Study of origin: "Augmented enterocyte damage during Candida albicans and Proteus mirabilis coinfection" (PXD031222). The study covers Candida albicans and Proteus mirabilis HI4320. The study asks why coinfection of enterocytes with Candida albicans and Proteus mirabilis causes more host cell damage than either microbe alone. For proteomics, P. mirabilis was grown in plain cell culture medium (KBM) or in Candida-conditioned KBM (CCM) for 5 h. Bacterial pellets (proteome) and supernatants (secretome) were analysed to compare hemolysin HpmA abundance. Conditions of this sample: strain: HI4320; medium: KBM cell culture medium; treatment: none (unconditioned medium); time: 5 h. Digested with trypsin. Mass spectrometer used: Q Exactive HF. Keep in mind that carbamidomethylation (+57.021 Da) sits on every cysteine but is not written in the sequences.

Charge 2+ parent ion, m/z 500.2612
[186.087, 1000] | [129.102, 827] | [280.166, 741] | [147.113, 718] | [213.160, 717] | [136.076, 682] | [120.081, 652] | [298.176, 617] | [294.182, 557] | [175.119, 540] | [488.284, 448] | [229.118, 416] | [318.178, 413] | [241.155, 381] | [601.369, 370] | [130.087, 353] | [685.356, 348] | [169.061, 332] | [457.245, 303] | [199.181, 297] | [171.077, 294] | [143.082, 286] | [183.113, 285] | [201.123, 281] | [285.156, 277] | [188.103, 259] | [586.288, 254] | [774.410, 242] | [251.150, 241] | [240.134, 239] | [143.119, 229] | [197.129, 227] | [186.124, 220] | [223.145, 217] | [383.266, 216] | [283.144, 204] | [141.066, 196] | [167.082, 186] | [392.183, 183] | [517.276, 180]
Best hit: NTVVEYFK
Conf.: 0.99
PTMs: none | Formula: C47H70N10O14 | Theoretical neutral mass: 998.5073 Da | Precursor error: +0.5 ppm | Matched intensity: 33% | Backbone bonds with an ion: 5 of 7 | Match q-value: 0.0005 | Protein match: Hydrolase (PMI2875, B4EZB5) | Position in protein: 188-195 | Organism: Proteus mirabilis | Residues the ladder does not order: N1-V3
Assigned peaks: 147.113 y1, 294.182 y2, 457.245 y3, 586.288 y4, 685.356 y5, 129.102 y1-H2O, 130.087 y1-NH3, 188.103 a2, 392.183 internal VEY, 120.081 imm(F), 136.076 imm(Y)
Likely interfering peptide: ANVIIGIGGGK (2+, m/z 499.80): 186.087 b2, 285.156 b3, 318.178 y4, 488.284 y6, 601.369 y7